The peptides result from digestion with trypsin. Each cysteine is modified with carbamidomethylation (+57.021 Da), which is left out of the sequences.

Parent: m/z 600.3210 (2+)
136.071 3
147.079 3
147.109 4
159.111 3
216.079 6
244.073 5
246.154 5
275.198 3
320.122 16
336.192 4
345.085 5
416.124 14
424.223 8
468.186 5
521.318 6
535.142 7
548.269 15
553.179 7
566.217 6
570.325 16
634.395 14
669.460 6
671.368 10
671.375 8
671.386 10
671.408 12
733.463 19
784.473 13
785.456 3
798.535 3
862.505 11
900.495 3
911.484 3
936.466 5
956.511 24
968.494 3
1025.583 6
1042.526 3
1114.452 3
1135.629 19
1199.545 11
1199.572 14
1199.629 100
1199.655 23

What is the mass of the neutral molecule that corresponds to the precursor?
From (m/z − 1.00728) × 2 we get 1198.627 Da.

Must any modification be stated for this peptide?
Yes, it bears oxidation on M8.

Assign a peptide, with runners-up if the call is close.
SSYEVLVM[+15.9949]KK
Estimated probability: 0.99

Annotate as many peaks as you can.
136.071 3 unknown
147.079 3 unknown
147.109 4 unknown
159.111 3 unknown
216.079 6 unknown
244.073 5 unknown
246.154 5 unknown
275.198 3 unknown
320.122 16 b3-H2O+
336.192 4 unknown
345.085 5 unknown
416.124 14 unknown
424.223 8 unknown
468.186 5 unknown
521.318 6 unknown
535.142 7 unknown
548.269 15 unknown
553.179 7 unknown
566.217 6 unknown
570.325 16 unknown
634.395 14 y5+
669.460 6 y6-CH4SO+
671.368 10 unknown
671.375 8 unknown
671.386 10 unknown
671.408 12 unknown
733.463 19 y6+
784.473 13 unknown
785.456 3 unknown
798.535 3 unknown
862.505 11 y7+
900.495 3 unknown
911.484 3 unknown
936.466 5 unknown
956.511 24 unknown
968.494 3 unknown
1025.583 6 unknown
1042.526 3 unknown
1114.452 3 unknown
1135.629 19 unknown
1199.545 11 unknown
1199.572 14 unknown
1199.629 100 precursor+
1199.655 23 unknown